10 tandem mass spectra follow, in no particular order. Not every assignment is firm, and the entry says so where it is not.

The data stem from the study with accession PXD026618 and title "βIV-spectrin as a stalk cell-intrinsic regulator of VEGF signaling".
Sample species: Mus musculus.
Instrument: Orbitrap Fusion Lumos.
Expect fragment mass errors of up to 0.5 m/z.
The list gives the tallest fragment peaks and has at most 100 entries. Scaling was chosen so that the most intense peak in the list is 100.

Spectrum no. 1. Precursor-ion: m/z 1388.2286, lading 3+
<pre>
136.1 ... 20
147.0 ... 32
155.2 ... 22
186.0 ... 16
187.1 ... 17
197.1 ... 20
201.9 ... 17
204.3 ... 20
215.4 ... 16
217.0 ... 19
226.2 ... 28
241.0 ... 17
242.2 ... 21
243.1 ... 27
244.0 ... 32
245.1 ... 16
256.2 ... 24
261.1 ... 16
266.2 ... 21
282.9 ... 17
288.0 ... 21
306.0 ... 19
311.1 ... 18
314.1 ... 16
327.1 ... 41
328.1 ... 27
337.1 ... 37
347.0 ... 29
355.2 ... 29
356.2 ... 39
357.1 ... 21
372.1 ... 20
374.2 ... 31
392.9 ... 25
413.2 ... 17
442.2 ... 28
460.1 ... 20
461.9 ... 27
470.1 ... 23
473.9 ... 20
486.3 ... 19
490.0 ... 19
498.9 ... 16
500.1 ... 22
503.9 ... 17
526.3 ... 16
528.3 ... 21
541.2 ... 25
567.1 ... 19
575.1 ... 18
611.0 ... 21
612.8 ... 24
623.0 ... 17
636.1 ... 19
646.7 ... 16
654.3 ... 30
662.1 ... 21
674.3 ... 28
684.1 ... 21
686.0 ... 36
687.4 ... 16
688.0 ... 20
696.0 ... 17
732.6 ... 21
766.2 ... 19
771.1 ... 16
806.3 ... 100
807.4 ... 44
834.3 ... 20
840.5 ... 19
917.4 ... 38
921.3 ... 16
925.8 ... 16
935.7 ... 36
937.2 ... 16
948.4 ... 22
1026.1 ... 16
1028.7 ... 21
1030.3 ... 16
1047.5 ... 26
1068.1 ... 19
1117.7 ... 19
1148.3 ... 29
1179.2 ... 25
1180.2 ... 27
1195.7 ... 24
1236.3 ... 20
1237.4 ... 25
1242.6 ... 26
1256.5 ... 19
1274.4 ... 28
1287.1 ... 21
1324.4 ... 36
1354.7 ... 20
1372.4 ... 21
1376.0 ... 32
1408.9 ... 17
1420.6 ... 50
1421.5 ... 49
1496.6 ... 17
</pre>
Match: unidentified
Precursor neutral mass: 4161.664 Da

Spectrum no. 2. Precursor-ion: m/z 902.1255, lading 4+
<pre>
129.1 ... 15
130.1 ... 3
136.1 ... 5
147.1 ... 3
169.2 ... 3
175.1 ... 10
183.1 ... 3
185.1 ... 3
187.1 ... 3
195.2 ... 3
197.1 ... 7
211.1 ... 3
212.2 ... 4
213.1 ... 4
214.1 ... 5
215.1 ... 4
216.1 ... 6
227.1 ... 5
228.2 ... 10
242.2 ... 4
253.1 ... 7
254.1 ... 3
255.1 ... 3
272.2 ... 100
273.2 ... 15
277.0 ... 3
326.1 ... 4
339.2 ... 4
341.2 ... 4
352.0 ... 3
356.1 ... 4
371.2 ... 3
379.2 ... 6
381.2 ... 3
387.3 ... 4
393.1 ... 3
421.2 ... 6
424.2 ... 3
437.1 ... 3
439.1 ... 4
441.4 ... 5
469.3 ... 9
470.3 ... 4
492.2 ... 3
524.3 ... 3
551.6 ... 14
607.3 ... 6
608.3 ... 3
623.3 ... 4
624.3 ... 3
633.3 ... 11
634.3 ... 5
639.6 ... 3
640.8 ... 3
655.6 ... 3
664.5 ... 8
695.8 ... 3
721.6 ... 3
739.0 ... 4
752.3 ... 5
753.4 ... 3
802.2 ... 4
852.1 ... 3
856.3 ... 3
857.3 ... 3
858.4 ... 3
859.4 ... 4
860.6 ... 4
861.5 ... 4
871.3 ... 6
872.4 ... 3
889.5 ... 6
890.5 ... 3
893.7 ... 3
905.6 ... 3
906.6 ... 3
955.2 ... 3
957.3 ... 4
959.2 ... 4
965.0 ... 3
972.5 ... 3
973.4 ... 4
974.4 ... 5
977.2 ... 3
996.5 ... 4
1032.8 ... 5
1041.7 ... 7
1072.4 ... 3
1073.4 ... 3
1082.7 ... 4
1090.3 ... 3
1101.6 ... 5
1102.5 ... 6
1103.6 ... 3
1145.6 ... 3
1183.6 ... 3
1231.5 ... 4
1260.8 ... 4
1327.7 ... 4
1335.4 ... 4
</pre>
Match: KVQIPVSHPDPEPVS(ph)DNEDDS(ph)YDEEVHDPR selected as M+1
Estimated probability: 60%
Runners-up: KVQIPVSHPDPEPVS(ph)DNEDDSY(ph)DEEVHDPR selected as M+1 (confidence 30%); KVQIPVSHPDPEPVSDNEDDS(ph)Y(ph)DEEVHDPR selected as M+1 (confidence 5%)
The doubt is over which residue is modified.
Precursor neutral mass: 3604.473 Da (M+1 peak)
Annotated peaks, assuming the first: [(136.1, "Imm-Y"), (175.1, "y1"), (211.1, "b2-NH3"), (228.2, "b2"), (272.2, "y2"), (339.2, "b3-NH3"), (356.1, "b3"), (469.3, "b4"), (470.3, "b4 iso1"), (524.3, "y4"), (551.6, "b10(2+)"), (623.3, "y5"), (633.3, "y15-NH3(3+) or y15-H2O(3+)"), (664.5, "b12(2+)"), (752.3, "y6"), (753.4, "y6 iso1"), (889.5, "b8"), (890.5, "b8 iso1"), (1101.6, "b10"), (1327.7, "b12")]

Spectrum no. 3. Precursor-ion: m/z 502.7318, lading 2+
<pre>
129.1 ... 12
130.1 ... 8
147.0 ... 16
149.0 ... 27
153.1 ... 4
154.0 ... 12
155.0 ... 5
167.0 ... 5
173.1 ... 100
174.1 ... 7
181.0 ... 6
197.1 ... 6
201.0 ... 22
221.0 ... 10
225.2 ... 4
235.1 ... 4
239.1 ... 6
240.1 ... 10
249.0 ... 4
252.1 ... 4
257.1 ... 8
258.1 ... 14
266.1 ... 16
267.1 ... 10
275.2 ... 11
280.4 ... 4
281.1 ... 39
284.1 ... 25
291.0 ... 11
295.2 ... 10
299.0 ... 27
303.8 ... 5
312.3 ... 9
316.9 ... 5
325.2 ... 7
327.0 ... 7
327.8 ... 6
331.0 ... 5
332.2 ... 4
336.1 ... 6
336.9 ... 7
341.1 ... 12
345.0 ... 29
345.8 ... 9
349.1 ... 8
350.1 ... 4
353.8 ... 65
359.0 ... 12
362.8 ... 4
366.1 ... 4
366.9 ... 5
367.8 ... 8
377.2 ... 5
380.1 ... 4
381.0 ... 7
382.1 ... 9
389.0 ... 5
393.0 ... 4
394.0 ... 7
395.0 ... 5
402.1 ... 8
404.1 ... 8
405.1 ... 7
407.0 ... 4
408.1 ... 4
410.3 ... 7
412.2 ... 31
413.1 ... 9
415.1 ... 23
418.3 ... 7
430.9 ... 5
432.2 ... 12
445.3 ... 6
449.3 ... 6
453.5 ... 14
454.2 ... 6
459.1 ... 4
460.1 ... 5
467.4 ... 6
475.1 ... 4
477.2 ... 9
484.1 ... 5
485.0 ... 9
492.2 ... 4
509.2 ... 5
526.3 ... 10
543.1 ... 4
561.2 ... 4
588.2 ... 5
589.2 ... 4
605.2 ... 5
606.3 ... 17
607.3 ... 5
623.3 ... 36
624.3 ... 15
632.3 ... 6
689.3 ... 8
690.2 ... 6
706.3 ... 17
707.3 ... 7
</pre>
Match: SLT(ph)PNHQK
Estimated probability: 98%
Chemical formula: C39H66N13O16P
Calculated monoisotopic mass: 1003.4488 Da
Share of listed intensity explained: 41%
Cleavages seen: 6 of 7
Precursor neutral mass: 1003.449 Da
Annotated peaks: [(129.1, "y1-H2O"), (147.0, "y1"), (173.1, "a2"), (201.0, "b2"), (257.1, "y2-H2O"), (275.2, "y2"), (284.1, "b3-H3PO4"), (312.3, "y5(2+)"), (353.8, "y6-H3PO4(2+)"), (382.1, "b3"), (412.2, "y3"), (413.1, "y3 iso1"), (509.2, "y4-NH3"), (526.3, "y4"), (606.3, "y5-NH3"), (607.3, "y5-NH3 iso1"), (623.3, "y5"), (624.3, "y5 iso1"), (632.3, "b6-H3PO4"), (706.3, "y6-H3PO4"), (707.3, "y6-H3PO4 iso1")]

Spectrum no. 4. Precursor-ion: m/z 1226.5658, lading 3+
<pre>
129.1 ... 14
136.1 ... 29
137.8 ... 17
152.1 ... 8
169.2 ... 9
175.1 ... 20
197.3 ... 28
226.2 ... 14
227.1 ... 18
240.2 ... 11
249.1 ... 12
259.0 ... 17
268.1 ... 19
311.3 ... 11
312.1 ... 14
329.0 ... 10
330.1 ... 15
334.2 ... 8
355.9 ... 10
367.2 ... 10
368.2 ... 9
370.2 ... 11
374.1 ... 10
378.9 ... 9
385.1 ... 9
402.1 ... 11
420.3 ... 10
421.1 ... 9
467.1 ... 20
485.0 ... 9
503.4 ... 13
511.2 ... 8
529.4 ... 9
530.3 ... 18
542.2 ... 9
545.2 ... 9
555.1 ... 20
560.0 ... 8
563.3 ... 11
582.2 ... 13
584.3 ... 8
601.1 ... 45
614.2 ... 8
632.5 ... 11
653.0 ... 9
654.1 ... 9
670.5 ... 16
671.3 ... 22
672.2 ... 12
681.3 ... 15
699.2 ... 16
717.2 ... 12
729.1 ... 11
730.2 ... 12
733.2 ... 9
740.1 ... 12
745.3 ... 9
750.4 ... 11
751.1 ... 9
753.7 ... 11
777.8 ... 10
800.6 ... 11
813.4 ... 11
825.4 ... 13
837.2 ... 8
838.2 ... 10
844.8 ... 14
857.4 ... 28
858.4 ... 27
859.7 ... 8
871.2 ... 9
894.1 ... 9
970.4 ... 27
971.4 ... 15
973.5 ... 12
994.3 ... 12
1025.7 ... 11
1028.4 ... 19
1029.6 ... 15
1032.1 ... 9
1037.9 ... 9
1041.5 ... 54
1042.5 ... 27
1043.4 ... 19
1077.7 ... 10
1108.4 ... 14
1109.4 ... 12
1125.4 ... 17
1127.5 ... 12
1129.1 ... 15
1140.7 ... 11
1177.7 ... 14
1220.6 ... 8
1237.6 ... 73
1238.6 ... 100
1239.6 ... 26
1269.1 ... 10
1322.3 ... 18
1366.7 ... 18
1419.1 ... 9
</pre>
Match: none found
Precursor neutral mass: 3676.676 Da

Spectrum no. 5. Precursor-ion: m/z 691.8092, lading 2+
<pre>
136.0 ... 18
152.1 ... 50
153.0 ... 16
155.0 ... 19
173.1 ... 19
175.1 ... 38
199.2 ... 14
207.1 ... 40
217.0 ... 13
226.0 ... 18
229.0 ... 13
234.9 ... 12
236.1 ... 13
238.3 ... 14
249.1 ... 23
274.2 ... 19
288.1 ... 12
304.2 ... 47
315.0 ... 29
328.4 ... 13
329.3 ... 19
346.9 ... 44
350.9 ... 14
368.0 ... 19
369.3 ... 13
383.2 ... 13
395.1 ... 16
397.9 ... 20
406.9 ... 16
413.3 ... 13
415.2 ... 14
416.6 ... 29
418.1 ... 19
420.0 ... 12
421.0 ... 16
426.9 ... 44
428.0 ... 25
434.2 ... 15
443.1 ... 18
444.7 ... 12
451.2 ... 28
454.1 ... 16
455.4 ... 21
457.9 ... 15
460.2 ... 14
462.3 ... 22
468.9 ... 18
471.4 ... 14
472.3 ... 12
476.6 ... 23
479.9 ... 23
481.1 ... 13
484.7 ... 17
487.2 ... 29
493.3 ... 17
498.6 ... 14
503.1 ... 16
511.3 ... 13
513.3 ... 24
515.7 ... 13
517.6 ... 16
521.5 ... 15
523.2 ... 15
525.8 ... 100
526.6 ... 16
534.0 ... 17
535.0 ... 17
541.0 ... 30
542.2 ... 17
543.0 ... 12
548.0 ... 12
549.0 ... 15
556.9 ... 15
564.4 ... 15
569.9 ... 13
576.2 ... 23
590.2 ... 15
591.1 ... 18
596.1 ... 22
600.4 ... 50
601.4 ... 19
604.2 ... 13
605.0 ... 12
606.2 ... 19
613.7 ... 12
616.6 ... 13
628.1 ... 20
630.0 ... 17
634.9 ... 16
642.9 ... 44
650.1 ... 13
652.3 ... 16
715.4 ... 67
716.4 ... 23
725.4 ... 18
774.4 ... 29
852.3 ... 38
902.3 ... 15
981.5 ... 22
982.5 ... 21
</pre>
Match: SFS(ph)EHDLAQLR
Estimated probability: 50%
Runners-up: S(ph)FSEHDLAQLR (confidence 50%)
The doubt is over which residue is modified.
Precursor neutral mass: 1381.604 Da
Annotated peaks, assuming the first: [(175.1, "y1"), (207.1, "a2"), (234.9, "b2"), (288.1, "y2"), (304.2, "b3-H3PO4"), (426.9, "y7(2+)"), (487.2, "y4"), (503.1, "a4"), (525.8, "y9-H3PO4(2+)"), (600.4, "y5"), (601.4, "y5 iso1"), (642.9, "precursor-H3PO4(2+)"), (715.4, "y6"), (716.4, "y6 iso1"), (852.3, "y7"), (981.5, "y8")]

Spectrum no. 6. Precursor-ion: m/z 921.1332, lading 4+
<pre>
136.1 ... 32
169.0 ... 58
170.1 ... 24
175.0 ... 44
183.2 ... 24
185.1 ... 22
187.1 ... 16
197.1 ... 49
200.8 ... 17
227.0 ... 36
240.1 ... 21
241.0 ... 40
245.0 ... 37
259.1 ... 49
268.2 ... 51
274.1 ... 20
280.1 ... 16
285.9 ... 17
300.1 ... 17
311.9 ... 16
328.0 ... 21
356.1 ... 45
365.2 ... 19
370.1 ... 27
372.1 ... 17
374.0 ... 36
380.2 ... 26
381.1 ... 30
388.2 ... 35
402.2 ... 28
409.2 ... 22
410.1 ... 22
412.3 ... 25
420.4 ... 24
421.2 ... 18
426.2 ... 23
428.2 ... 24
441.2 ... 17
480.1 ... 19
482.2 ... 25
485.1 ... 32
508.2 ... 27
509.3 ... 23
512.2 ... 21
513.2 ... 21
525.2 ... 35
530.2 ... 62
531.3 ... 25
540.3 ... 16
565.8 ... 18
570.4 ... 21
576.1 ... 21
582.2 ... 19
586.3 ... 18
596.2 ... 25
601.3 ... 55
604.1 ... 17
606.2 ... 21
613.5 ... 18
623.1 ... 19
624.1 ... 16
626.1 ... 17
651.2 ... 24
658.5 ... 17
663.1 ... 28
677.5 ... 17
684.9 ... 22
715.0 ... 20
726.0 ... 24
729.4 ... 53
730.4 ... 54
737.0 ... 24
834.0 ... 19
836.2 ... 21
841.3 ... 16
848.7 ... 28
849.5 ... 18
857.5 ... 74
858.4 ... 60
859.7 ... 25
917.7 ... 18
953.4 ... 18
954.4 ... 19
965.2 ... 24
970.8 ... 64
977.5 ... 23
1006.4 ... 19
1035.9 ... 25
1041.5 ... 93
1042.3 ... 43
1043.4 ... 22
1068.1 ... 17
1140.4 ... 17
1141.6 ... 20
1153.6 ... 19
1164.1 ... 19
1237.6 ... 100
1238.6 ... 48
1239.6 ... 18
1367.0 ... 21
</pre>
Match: GNNS(ph)AVGS(ph)NADLT(ph)IEEDEEEEPVALQQAQQVR selected as M+1
Estimated probability: 98%
Chemical formula: C140H229N42O68P3
Calculated monoisotopic mass: 3679.4965 Da
Share of listed intensity explained: 30%
Cleavages seen: 10 of 31
Precursor neutral mass: 3680.504 Da (M+1 peak)
Annotated peaks: [(175.0, "y1"), (274.1, "y2"), (365.2, "y6(2+)"), (402.2, "y3"), (426.2, "b5-H3PO4"), (512.2, "y4-H2O"), (525.2, "b6-H3PO4"), (530.2, "y4"), (531.3, "y4 iso1"), (582.2, "b7-H3PO4"), (601.3, "y5"), (606.2, "b6-NH3"), (623.1, "b6"), (663.1, "b7-NH3"), (729.4, "y6"), (857.5, "y7"), (953.4, "y8-NH3"), (1041.5, "y9"), (1042.3, "y9 iso1"), (1237.6, "y11"), (1238.6, "y11 iso1")]

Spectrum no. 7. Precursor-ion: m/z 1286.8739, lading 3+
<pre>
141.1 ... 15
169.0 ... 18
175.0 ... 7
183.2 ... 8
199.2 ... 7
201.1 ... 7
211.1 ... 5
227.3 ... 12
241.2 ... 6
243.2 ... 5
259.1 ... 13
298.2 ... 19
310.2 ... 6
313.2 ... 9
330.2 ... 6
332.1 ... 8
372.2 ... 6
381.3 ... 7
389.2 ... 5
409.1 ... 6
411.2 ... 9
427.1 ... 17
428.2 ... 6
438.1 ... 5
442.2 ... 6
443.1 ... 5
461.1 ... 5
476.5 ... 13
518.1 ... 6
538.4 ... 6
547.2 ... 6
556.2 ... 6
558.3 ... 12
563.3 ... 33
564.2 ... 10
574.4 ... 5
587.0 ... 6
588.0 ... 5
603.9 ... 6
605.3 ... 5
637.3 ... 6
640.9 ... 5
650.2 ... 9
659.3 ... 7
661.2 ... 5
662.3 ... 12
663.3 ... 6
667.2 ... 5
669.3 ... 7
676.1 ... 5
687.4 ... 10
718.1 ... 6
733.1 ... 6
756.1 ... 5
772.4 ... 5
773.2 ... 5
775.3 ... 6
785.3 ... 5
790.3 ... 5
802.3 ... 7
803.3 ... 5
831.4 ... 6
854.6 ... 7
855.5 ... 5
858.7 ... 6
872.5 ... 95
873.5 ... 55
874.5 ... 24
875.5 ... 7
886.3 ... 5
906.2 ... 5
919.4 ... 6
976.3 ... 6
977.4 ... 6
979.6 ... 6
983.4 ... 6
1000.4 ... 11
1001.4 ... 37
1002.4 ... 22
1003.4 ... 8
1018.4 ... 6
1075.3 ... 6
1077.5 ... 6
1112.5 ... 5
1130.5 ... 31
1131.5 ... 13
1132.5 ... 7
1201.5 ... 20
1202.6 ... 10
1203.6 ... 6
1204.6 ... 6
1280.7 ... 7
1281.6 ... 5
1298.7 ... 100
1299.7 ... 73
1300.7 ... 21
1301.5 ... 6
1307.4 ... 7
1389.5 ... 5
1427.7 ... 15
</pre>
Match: LIS(ph)DFEDTDGEGGAYT(ph)DNELEEPAEEPLVSSITR
Estimated probability: 60%
Runners-up: LIS(ph)DFEDT(ph)DGEGGAYTDNELEEPAEEPLVSSITR (confidence 15%); LIS(ph)DFEDTDGEGGAY(ph)TDNELEEPAEEPLVSSITR (confidence 10%)
The doubt is over which residue is modified.
Precursor neutral mass: 3857.600 Da
Annotated peaks, assuming the first: [(175.0, "y1"), (199.2, "a2"), (227.3, "b2"), (259.1, "y2-NH3"), (389.2, "y3"), (411.2, "b4-H3PO4"), (476.5, "y4"), (558.3, "b5-H3PO4"), (563.3, "y5"), (564.2, "y5 iso1"), (650.2, "y12(2+)"), (662.3, "y6"), (663.3, "y6 iso1"), (687.4, "b6-H3PO4"), (775.3, "y7"), (785.3, "b6"), (802.3, "b7-H3PO4"), (872.5, "y8"), (873.5, "y8 iso1"), (1001.4, "y9 or b8"), (1018.4, "b9-H3PO4"), (1075.3, "b10-H3PO4"), (1130.5, "y10"), (1131.5, "y10 iso1"), (1201.5, "y11"), (1202.6, "y11 iso1"), (1298.7, "y12"), (1299.7, "y12 iso1"), (1389.5, "b14-H3PO4"), (1427.7, "y13")]

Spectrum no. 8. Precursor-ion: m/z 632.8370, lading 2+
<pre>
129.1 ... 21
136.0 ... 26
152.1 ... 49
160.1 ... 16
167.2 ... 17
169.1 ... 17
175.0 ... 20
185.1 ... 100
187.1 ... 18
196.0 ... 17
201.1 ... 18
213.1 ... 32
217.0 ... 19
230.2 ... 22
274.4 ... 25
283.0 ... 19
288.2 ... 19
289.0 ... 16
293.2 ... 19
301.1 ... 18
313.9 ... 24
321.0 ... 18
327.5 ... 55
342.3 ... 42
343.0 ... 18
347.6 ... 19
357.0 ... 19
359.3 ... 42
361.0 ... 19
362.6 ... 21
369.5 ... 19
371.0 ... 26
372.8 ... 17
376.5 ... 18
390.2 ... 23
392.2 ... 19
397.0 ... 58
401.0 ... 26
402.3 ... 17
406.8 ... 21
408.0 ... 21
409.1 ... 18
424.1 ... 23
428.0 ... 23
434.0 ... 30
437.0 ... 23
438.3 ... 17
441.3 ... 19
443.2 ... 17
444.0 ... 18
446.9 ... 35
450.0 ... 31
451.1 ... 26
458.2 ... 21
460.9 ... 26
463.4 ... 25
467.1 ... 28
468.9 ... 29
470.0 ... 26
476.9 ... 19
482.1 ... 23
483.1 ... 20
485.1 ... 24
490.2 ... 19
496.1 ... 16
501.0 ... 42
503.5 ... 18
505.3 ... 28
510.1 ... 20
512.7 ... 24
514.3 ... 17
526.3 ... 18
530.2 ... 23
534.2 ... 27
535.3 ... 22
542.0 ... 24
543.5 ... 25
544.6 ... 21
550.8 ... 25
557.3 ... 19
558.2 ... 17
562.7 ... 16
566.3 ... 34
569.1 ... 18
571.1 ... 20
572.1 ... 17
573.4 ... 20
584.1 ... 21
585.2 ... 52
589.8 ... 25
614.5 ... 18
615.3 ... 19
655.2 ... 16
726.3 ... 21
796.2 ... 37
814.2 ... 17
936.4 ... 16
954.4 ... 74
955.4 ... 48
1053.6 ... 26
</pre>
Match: LVSAAAS(ph)PSLIR
Estimated probability: 75%
Runners-up: LVS(ph)AAASPSLIR (confidence 25%)
The doubt is over which residue is modified.
Precursor neutral mass: 1263.659 Da
Annotated peaks, assuming the first: [(175.0, "y1"), (185.1, "a2"), (213.1, "b2"), (288.2, "y2"), (327.5, "y6-H3PO4(2+)"), (371.0, "b4"), (424.1, "b5-H2O"), (585.2, "y5"), (796.2, "y8-H3PO4"), (954.4, "y10-H3PO4"), (955.4, "y10-H3PO4 iso1"), (1053.6, "y11-H3PO4")]

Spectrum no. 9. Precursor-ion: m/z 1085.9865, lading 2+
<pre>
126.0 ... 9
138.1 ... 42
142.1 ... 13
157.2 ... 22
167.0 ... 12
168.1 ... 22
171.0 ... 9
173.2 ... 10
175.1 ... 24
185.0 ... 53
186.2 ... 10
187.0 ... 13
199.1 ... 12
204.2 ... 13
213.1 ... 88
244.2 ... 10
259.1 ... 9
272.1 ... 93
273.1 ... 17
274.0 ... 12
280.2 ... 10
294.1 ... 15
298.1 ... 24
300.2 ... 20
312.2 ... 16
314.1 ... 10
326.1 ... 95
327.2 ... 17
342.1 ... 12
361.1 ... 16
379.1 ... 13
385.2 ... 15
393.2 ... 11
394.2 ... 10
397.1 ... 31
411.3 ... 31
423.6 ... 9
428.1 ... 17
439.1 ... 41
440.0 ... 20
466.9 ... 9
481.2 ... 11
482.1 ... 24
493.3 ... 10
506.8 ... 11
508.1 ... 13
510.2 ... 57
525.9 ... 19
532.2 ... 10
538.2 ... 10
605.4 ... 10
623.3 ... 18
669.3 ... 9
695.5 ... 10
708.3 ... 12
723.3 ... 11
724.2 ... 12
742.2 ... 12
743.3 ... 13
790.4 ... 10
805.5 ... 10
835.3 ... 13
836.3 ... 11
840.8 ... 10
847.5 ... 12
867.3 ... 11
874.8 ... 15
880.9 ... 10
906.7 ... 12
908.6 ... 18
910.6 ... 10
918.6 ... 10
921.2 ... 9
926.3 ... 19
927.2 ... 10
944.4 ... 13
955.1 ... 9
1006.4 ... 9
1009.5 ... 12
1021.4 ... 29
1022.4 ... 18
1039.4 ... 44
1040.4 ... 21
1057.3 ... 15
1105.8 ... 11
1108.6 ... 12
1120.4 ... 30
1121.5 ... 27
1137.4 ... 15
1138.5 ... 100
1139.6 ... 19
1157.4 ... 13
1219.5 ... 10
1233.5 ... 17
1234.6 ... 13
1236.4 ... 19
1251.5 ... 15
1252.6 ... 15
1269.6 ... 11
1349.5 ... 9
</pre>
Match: LTPS(ph)PDIIVLSDNEASS(ph)PR
Estimated probability: 45%
Runners-up: LTPSPDIIVLS(ph)DNEASS(ph)PR (confidence 20%); LT(ph)PSPDIIVLSDNEASS(ph)PR (confidence 10%); LTPS(ph)PDIIVLSDNEAS(ph)SPR (confidence 10%)
The doubt is over which residue is modified.
Precursor neutral mass: 2169.958 Da
Annotated peaks, assuming the first: [(157.2, "y1-H2O"), (175.1, "y1"), (272.1, "y2"), (294.1, "b3-H2O"), (312.2, "b3"), (428.1, "y4-H3PO4"), (439.1, "y3"), (708.3, "y6-H2O"), (742.2, "y7-H3PO4"), (918.6, "b9-H3PO4"), (944.4, "y9-H3PO4"), (1057.3, "y10-H3PO4"), (1233.5, "b12-H3PO4"), (1234.6, "b12-H3PO4 iso1"), (1269.6, "y12-H3PO4")]

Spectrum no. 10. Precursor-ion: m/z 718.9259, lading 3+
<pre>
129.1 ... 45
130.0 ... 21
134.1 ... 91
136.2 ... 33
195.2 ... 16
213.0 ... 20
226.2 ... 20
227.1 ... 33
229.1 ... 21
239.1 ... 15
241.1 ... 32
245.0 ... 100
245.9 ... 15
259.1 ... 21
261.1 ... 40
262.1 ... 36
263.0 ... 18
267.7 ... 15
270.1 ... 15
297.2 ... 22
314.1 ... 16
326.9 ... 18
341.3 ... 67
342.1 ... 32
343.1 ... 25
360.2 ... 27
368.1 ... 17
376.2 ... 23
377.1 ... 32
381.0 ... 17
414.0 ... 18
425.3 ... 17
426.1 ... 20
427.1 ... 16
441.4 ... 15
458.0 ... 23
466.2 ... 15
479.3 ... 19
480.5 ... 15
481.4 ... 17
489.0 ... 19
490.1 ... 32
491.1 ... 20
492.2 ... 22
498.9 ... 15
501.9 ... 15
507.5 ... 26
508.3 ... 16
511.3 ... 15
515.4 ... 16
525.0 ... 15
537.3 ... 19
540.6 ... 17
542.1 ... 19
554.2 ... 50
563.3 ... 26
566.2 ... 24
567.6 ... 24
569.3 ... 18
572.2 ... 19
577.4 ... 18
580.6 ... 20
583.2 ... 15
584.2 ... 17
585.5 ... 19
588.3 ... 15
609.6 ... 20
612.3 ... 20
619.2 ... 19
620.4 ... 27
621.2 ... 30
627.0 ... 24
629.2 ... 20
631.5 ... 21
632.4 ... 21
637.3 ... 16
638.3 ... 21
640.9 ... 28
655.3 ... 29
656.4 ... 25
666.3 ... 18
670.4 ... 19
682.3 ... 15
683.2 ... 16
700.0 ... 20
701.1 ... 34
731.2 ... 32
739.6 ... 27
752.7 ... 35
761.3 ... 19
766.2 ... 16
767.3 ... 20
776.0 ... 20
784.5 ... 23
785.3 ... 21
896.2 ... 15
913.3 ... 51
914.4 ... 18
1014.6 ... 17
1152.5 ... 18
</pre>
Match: KPAQETEETS(ph)SQES(ph)AEED
Estimated probability: 55%
Runners-up: KPAQETEETSS(ph)QES(ph)AEED (confidence 20%); KPAQETEETS(ph)S(ph)QESAEED (confidence 10%); KPAQETEET(ph)SSQES(ph)AEED (confidence 10%)
The doubt is over which residue is modified.
Precursor neutral mass: 2153.756 Da
Annotated peaks, assuming the first: [(134.1, "y1"), (226.2, "b2"), (297.2, "b3"), (425.3, "b4"), (554.2, "b5"), (637.3, "b6-H2O"), (638.3, "b6-NH3"), (655.3, "b6"), (767.3, "b7-NH3"), (784.5, "b7"), (913.3, "b8"), (914.4, "b8 iso1"), (1014.6, "b9")]